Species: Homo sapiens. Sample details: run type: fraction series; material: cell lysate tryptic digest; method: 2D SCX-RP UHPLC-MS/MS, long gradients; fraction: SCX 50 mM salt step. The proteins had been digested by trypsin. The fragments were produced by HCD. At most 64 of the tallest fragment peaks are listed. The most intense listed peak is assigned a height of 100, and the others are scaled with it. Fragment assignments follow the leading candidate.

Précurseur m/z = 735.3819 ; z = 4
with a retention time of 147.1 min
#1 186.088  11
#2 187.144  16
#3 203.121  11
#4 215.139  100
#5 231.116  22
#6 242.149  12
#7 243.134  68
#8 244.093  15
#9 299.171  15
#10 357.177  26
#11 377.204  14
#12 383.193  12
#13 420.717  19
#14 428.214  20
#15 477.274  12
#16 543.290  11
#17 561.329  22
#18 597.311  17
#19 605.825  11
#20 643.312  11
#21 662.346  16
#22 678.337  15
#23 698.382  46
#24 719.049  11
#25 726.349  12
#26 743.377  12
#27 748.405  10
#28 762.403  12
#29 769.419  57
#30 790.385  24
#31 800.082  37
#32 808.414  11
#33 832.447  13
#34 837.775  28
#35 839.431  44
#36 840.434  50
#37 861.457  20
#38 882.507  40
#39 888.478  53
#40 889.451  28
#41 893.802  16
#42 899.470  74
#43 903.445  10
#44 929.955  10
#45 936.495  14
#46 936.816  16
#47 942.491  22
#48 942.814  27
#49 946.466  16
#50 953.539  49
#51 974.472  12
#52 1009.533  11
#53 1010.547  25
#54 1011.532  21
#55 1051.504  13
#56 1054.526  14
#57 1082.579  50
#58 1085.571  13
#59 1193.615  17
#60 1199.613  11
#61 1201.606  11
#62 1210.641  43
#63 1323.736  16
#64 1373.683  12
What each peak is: 377.204 = y3 | 561.329 = y5 | 698.382 = y6 | 769.419 = y7 | 882.507 = y8 | 953.539 = y9 | 477.274 = y9^2 | 1082.579 = y10 | 1210.641 = y11 | 605.825 = y11^2 | 1323.736 = y12 | 748.405 = y14^2 | 719.049 = y19^3 | 1199.613 = y21^2 | 800.082 = y21^3 | 837.775 = y22^3 | 861.457 = y23^3 | 899.470 = y24^3 | 942.491 = y25^3 | 243.134 = b2 | 357.177 = b3 | 428.214 = b4 | 808.414 = b14^2 | 1085.571 = b19^2 | 888.478 = b24^3 | 1193.615 = y11-17 | 597.311 = y11-17^2 | 1051.504 = b9-17 | 215.139 = a2 | 186.088 = int(NA) | 242.149 = int(LQ) | 244.093 = int(Q(deam)N) | 299.171 = int(NAL)
Peptide call: LQ(deam)NALNEQRVEFATLQEALAHALTEK, probability 60% or LQN(deam)ALNEQRVEFATLQEALAHALTEK, probability 25%
Too few site-determining ions to place the modification firmly.
Protein match: Nuclear mitotic apparatus protein 1 (NUMA1, Q14980)
Protein positions: 1034-1059
Species: Homo sapiens
Observed mass: 2937.498 Da